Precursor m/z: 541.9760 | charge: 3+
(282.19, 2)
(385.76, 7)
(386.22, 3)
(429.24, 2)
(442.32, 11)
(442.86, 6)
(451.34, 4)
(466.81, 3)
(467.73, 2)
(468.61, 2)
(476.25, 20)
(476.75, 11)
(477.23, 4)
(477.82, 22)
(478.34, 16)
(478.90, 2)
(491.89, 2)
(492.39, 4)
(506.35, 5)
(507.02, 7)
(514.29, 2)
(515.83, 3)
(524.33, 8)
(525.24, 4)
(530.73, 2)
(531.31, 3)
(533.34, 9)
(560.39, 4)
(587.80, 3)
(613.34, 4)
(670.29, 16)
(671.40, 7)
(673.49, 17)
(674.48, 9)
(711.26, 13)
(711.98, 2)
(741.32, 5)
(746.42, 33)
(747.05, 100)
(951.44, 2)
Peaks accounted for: 613.34 is y_6; 670.29 is y_7 +G; 741.32 is y_8 +A; 951.44 is y_10 +PL; 476.25 is y_10 2+; 560.39 is b_3 +(tmtpro)-IAA; 673.49 is b_4 +L; 442.32 is b_6 2+ +PL; 477.82 is b_7 2+ +A; 506.35 is b_8 2+ +G; 711.26 is b_12 2+; 746.42 is b_13 2+ +A; 671.40 is y_7 13C; 674.48 is b_4 13C
Suggested sequence: (tmtpro)-IAALPLAGGHQSAN (very strong, 99%)
Formula: C65[13C]7H119N19[15N]2O21; Monoisotopic mass: 1622.9065 Da; Precursor error: -0.2 ppm; Share of listed intensity explained: 44%; Cleavages seen: 7 of 13; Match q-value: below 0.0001; Taxon: Streptomyces formicae

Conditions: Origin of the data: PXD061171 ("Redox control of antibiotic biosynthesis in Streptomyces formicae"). The sample analysed here came from Streptomyces formicae. Experimental condition: material: whole-cell biomass; medium: SFM agar; time: 5 days growth. The protease here was trypsin. Recorded with CID fragmentation (instrument: Orbitrap Eclipse). The fragment scans are low resolution (about ±0.5 m/z).